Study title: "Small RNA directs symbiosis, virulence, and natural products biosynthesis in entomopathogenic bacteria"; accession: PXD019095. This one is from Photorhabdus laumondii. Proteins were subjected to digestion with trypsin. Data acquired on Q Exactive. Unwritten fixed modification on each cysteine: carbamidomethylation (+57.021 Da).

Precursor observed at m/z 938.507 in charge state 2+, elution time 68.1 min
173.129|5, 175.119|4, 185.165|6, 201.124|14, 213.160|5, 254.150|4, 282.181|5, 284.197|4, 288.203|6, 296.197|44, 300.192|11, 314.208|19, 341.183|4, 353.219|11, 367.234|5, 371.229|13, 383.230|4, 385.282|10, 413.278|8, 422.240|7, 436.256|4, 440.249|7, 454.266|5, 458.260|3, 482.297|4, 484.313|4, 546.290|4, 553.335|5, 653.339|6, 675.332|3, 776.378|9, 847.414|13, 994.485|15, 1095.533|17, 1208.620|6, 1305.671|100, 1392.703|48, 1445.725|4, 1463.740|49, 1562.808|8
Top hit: LSLVASPLTFATEEEIR, 0.99
Modifications: none; Monoisotopic mass: 1874.9989 Da; Share of listed intensity explained: 88%; Backbone bonds with an ion: 14 of 16; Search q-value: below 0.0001; Protein's organism: Photorhabdus laumondii; Measured neutral mass: 1874.999 Da; Order taken from the database: L1-S2
Peaks accounted for: 173.129 -> a2 | 175.119 -> y1 | 185.165 -> int LV-CO | 201.124 -> b2 | 213.160 -> int LV | 282.181 -> int SLV-H2O | 284.197 -> int LVA | 288.203 -> y2 | 296.197 -> b3-H2O | 300.192 -> int SLV | 314.208 -> b3 | 371.229 -> int SLVA | 385.282 -> a4 | 413.278 -> b4 | 484.313 -> b5 | 546.290 -> y4 | 553.335 -> b6-H2O | 653.339 -> y11^2+ | 675.332 -> y5 | 776.378 -> y6 | 847.414 -> y7 | 994.485 -> y8 | 1095.533 -> y9 | 1208.620 -> y10 | 1305.671 -> y11 | 1392.703 -> y12 | 1445.725 -> y13-H2O | 1463.740 -> y13 | 1562.808 -> y14